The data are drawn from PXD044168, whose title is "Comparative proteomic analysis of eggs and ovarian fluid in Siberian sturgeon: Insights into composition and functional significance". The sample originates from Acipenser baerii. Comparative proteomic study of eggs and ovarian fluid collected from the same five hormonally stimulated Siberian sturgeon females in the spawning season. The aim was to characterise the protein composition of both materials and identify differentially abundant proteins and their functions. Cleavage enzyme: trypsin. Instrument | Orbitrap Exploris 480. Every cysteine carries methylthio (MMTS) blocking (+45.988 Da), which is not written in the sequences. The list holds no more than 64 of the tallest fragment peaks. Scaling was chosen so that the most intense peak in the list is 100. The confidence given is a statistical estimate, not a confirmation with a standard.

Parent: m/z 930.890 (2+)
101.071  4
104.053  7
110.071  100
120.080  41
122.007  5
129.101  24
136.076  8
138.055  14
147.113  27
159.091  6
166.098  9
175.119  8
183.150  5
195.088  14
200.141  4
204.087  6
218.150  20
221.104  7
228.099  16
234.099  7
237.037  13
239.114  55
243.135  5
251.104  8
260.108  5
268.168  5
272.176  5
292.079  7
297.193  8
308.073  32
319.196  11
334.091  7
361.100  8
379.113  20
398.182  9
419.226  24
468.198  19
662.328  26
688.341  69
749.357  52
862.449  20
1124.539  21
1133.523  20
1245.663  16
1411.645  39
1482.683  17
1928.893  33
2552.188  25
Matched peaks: 749.357 y7, 1411.645 y13, 308.073 b3, 147.113 y1, 662.328 y6, 419.226 y4, 129.101 y1-18, 1124.539 y10, 379.113 b4, 862.449 y8, 1482.683 y14, 237.037 b2, 361.100 b4-18, 292.079 int(CAA), 159.091 Imm-W
Possible identities:
  SCAAAGTECLISGWGNTK | 0.99
Mods: only the fixed ones; Molecular formula: C75H121N21O26S4; Monoisotopic mass: 1859.7674 Da; Intensity explained: 37%; Backbone bonds with an ion: 10 of 17; Protein match: Trypsin (P00761); Protein positions: 116-133; Precursor neutral mass: 1859.765 Da; Order not shown by the fragments: S1-C2, G6-E8, C9-L10, G13-W14, G15-T17